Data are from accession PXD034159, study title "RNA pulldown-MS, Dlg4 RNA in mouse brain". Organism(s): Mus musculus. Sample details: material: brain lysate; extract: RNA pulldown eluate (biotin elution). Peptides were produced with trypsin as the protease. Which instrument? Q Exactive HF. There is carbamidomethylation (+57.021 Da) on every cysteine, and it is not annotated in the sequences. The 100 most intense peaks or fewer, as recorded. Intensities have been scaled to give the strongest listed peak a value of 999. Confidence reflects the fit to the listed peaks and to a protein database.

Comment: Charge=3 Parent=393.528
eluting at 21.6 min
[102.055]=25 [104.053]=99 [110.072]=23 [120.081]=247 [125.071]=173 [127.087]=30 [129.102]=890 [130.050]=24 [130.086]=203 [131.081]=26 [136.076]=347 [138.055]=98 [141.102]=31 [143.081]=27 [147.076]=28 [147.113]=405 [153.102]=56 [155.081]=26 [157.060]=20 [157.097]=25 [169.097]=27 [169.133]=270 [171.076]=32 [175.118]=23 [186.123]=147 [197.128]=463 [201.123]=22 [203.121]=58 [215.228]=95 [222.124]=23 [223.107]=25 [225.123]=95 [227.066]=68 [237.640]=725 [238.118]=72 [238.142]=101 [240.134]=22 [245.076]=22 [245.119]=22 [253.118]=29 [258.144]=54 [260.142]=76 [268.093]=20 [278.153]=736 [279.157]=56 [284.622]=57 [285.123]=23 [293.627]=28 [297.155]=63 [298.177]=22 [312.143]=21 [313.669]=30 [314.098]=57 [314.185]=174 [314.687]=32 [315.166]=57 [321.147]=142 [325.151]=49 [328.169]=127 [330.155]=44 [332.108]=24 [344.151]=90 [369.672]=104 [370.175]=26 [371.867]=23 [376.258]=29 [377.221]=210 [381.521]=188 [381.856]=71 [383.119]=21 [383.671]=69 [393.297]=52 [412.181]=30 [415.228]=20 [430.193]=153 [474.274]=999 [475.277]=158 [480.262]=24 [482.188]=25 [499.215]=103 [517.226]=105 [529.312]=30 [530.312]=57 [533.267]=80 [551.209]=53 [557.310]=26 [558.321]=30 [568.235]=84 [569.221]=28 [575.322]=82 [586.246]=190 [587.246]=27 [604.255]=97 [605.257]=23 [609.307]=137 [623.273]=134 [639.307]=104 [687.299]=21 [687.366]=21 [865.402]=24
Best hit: GKEDSSTPVMK
P(correct): 99%
Modifications: none; Calculated mass: 1177.5649 Da; Share of listed intensity explained: 66%; From protein: DIS3-like exonuclease 2 (Dis3l2, Q8CI75); Protein positions: 199-209; Species: Mus musculus; Measured neutral mass: 1177.562 Da; Stretches of unproven order: G1-K2
What each peak is:
102.055	immonium E
104.053	immonium M
129.102	y1-H2O
130.086	y1-NH3
147.113	y1
169.097	b2-NH3
169.133	int PV-CO
186.123	b2
197.128	int PV
227.066	int ED-H2O
237.640	y4(2+)
238.142	y4(2+) M+1
240.134	int KE-H2O
245.076	int ED
258.144	int KE
260.142	y2-H2O
278.153	y2
279.157	y2 M+1
293.627	b6-H2O(2+)
297.155	b3-H2O
298.177	int TPV
314.098	int EDS-H2O
315.166	b3
328.169	int PVM
332.108	int EDS
344.151	b7-H2O(2+)
377.221	y3
412.181	b4-H2O
430.193	b4
474.274	y4
475.277	y4 M+1
499.215	b5-H2O
517.226	b5
557.310	y5-H2O
575.322	y5
586.246	b6-H2O
587.246	b6-H2O M+1
604.255	b6
605.257	b6 M+1
687.299	b7-H2O